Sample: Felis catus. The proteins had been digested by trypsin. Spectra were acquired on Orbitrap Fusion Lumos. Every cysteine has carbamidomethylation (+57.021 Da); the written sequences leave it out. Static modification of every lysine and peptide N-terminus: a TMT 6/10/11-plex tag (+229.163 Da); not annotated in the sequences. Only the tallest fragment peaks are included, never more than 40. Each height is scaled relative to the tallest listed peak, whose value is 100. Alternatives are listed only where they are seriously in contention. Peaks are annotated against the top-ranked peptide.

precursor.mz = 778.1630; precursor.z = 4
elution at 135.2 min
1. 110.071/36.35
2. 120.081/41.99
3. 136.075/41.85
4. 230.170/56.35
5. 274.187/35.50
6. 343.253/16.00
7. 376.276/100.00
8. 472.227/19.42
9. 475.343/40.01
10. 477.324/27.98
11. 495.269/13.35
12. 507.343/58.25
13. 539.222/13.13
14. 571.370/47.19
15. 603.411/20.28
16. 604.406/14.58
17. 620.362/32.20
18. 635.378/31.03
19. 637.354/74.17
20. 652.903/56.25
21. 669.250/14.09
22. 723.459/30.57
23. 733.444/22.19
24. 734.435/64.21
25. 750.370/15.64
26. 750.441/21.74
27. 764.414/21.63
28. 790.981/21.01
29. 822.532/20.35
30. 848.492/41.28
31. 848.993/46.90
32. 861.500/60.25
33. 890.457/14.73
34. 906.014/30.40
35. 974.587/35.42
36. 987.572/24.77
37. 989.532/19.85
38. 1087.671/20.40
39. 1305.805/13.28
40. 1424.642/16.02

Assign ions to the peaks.
120.081,immonium F
136.075,immonium Y
230.170,intact tag
376.276,y1
477.324,y2
507.343,b5^2
571.370,b6^2
637.354,y3
652.903,b7^2
734.435,b8^2
750.441,y4
790.981,b9^2
848.492,b10^2
848.993,b10^2+i

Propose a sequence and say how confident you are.
KIVVDQYYLDNFCDQLCTK [near certain]

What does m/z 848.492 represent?
The ion at m/z 848.492 is b10^2, corresponding to the first 10 residues (KIVVDQYYLD), charge 2+.

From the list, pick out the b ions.
b5, b6, b7, b8, b9 and b10.